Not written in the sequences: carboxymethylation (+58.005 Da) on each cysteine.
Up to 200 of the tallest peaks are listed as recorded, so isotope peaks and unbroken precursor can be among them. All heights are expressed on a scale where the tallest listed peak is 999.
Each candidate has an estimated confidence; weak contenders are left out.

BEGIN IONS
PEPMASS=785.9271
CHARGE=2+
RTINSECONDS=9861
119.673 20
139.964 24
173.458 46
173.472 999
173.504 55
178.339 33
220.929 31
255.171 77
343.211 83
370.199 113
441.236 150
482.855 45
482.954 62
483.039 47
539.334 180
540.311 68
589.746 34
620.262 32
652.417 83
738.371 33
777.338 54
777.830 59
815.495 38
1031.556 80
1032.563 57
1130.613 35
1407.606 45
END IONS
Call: [Formyl]-LLDAVDTYIPVPAR (high, 90%)
PTMs: formylation on the N-terminus | Formula: C72H115N17O22 | Matched intensity: 37% | Bonds covered: 7 of 13 | Residues the ladder does not order: L1-L2, D6-Y8, P10-V11, P12-R14
Peak assignments: y(3) +PAR at 343.211, y(5) +PV at 539.334, y(6) +I at 652.417, y(9) +DTY at 1031.556, y(10) +V at 1130.613, b(2) +[Formyl]-LL at 255.171, b(3) +D at 370.199, b(4) +A at 441.236, b(5) +V at 540.311, b(7)-H2O at 738.371, y(9) isotope at 1032.563

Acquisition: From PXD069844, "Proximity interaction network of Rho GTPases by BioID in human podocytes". The sample is from Homo sapiens. Experimental condition: material: immortalized podocytes, streptavidin pulldown; treatment: BioID bait Rac1; genotype: nucleotide-free mutant. Protease used: trypsin. For these measurements the instrument was Orbitrap Fusion.